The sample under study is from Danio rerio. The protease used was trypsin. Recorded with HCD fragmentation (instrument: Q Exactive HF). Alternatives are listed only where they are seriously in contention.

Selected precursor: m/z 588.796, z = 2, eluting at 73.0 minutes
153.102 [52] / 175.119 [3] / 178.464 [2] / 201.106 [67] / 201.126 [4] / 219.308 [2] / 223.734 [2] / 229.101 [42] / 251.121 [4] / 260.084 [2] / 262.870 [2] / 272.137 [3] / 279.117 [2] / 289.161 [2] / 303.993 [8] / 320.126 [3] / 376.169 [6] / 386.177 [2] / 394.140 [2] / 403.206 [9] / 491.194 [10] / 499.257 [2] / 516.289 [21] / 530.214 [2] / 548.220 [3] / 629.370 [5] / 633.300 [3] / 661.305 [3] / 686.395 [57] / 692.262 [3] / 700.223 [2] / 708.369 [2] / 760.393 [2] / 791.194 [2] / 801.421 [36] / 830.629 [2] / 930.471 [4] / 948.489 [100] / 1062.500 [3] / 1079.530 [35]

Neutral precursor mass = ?
Applying (m/z − 1.00728) × 2 yields 1175.577 Da.

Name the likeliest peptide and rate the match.
1. PMFDGILNNR, probability 99%

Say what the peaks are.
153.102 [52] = ? / 175.119 [3] = y1 / 178.464 [2] = ? / 201.106 [67] = a2 / 201.126 [4] = ? / 219.308 [2] = ? / 223.734 [2] = ? / 229.101 [42] = b2 / 251.121 [4] = internal MF-CO / 260.084 [2] = ? / 262.870 [2] = ? / 272.137 [3] = y2-NH3 / 279.117 [2] = internal MF / 289.161 [2] = y2 / 303.993 [8] = ? / 320.126 [3] = internal FDG / 376.169 [6] = b3 / 386.177 [2] = y3-NH3 / 394.140 [2] = internal MFD / 403.206 [9] = y3 / 491.194 [10] = b4 / 499.257 [2] = y4-NH3 / 516.289 [21] = y4 / 530.214 [2] = ? / 548.220 [3] = b5 / 629.370 [5] = y5 / 633.300 [3] = ? / 661.305 [3] = b6 / 686.395 [57] = y6 / 692.262 [3] = ? / 700.223 [2] = ? / 708.369 [2] = ? / 760.393 [2] = ? / 791.194 [2] = ? / 801.421 [36] = y7 / 830.629 [2] = ? / 930.471 [4] = y8-H2O / 948.489 [100] = y8 / 1062.500 [3] = y9-NH3 / 1079.530 [35] = y9

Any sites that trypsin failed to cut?
No missed cleavages.

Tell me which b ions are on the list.
b2, b3, b4, b5 and b6.

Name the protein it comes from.
Rod cGMP-specific 3',5'-cyclic phosphodiesterase subunit beta isoform X1 (pde6b, A0AC58IAR7), residues 796 to 805.